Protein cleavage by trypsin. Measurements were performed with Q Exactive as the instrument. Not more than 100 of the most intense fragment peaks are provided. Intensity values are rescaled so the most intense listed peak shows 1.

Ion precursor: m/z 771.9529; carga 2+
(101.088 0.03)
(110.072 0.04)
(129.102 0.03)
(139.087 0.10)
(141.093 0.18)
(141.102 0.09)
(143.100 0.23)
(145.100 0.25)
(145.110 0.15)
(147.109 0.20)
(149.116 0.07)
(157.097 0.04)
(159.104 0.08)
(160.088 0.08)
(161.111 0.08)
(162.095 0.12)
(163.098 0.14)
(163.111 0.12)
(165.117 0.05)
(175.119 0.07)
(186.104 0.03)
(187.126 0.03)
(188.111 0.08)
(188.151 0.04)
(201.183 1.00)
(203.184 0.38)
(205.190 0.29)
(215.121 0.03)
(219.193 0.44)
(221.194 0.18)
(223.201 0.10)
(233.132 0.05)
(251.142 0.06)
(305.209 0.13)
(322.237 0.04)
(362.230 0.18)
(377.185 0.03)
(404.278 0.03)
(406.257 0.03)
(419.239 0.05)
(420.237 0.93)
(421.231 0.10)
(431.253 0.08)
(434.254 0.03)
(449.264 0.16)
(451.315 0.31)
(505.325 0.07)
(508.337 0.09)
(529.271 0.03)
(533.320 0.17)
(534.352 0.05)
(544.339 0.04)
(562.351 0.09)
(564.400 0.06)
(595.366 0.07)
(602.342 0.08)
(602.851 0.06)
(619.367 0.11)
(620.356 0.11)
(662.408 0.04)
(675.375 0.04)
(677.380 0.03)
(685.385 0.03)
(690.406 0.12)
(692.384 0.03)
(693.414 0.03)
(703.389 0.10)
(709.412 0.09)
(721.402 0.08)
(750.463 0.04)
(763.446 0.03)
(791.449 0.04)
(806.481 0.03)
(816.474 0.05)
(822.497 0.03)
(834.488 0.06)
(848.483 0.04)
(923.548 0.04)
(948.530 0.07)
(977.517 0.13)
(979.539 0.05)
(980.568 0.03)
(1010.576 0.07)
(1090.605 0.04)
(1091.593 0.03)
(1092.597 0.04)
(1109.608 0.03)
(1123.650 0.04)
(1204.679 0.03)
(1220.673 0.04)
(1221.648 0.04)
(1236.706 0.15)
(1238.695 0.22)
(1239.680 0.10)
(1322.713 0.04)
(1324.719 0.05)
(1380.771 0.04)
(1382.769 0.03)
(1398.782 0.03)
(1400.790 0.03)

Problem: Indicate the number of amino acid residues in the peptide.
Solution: Residue count: 9.

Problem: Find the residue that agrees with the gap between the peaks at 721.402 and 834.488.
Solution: The distance between the peaks is 113.086, which fits the residue mass of leucine or isoleucine (L/I), 113.084.

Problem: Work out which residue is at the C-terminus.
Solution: That is lysine (K).

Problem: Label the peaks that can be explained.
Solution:
| m/z | ion |
|---|---|
| 451.315 | y1 |
| 508.337 | y2 |
| 595.366 | y3 |
| 709.412 | y4 |
| 822.497 | y5 |
| 923.548 | y6 |
| 1010.576 | y7 |
| 1123.650 | y8 |
| 420.237 | b1 |
| 533.320 | b2 |
| 620.356 | b3 |
| 721.402 | b4 |
| 834.488 | b5 |
| 948.530 | b6 |
| 1092.597 | b8 |
| 692.384 | y4-NH3 |
| 602.342 | b3-H2O |
| 703.389 | b4-H2O |
| 816.474 | b5-H2O |
| 505.325 | a2 |
| 763.446 | parent-NH3^2+ |
| 305.209 | whole tag |

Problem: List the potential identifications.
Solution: [+304.2054]-DISTLNSGK[+304.2054] 99%
Looks chimeric with: [+304.2054]-GSLGATGEIK[+304.2054] (2+), giving b2 449.264, b3 562.351, y2 564.400, b4 619.367, b5 690.406, y4 750.463, b6 791.449, b8 977.517, b9 1090.605